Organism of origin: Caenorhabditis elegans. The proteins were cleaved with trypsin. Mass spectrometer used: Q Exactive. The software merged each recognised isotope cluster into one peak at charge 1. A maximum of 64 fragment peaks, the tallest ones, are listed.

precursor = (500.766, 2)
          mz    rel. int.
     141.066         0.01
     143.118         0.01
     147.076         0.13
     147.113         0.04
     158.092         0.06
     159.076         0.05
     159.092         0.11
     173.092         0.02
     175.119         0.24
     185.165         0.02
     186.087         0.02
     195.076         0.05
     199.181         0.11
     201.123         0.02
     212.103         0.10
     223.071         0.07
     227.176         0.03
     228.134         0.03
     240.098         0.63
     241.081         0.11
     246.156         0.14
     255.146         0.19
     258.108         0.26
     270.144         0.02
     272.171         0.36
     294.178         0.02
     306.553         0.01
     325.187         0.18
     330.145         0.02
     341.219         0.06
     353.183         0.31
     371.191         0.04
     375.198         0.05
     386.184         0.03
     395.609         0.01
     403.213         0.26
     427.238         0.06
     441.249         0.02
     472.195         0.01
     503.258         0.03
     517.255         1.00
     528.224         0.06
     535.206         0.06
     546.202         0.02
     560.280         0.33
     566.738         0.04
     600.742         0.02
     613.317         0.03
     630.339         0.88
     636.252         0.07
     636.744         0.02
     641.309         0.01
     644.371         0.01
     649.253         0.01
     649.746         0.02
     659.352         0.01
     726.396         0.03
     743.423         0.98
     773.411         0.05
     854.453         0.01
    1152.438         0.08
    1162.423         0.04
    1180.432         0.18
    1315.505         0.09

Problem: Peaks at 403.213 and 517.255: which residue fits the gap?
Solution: The step is 114.042; asparagine (N) has residue mass 114.043 and matches it.

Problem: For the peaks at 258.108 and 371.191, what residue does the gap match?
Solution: The residue mass of leucine or isoleucine (L/I) is 113.084, which matches the gap of 113.083.

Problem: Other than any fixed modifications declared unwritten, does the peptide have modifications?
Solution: No, there is none to report.

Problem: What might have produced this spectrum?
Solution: EQLLNMPR
Certainty: 0.99

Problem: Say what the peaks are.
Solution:
* 158.092 = y1-NH3
* 175.119 = y1
* 199.181 = internal LL-CO
* 227.176 = internal LL
* 228.134 = internal LN
* 240.098 = b2-H2O
* 241.081 = b2-NH3
* 255.146 = y2-NH3
* 258.108 = b2
* 272.171 = y2
* 341.219 = internal LLN
* 353.183 = b3-H2O
* 371.191 = b3
* 386.184 = y3-NH3
* 403.213 = y3
* 517.255 = y4
* 613.317 = y5-NH3
* 630.339 = y5
* 726.396 = y6-NH3
* 743.423 = y6
* 854.453 = y7-NH3

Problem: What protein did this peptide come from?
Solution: Pumilio domain-containing protein 12 (puf-12, Q09622), residues 219 to 226.

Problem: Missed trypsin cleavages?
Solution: Count: 0.